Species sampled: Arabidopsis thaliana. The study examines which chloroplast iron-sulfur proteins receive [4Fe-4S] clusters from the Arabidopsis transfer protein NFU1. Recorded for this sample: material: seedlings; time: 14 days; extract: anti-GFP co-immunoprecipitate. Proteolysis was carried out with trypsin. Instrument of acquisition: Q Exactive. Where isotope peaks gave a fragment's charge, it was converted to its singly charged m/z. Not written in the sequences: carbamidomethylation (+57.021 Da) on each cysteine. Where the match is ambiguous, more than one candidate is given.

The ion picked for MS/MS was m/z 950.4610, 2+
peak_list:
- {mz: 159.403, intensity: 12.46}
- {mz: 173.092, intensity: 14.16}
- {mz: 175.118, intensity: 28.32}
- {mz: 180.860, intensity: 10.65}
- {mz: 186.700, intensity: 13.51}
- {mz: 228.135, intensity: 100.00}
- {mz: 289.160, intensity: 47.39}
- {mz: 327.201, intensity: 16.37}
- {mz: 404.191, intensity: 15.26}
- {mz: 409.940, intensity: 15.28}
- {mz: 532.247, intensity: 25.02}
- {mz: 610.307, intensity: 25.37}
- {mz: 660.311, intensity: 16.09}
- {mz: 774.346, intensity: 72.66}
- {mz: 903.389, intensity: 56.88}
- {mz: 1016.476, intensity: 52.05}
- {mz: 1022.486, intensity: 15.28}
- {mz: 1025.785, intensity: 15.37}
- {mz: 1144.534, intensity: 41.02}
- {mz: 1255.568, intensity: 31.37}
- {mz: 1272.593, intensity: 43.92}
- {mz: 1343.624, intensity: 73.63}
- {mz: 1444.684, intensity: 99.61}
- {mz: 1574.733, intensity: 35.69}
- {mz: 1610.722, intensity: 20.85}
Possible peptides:
1. INVETAQQLQ(+0.98)NQQDNR [0.95]
Chemical formula: C76H126N26O31 | Calculated monoisotopic mass: 1898.9082 Da | Precursor mass error: -0.4 ppm | Explained intensity: 82% | Backbone bonds with an ion: 14 of 15 | Source protein: 12S seed storage protein CRB (CRB, P15456) | Residues: 223-238 | Organism: Arabidopsis thaliana
Fragment ions:
228.135 → b2
1444.684 → y12
1343.624 → y11
774.346 → y6
903.389 → y7
1016.476 → y8
289.160 → y2
1272.593 → y10
1144.534 → y9
1255.568 → y10-NH3
175.118 → y1
532.247 → y4
327.201 → b3
660.311 → y5
404.191 → y3
173.092 → internal TA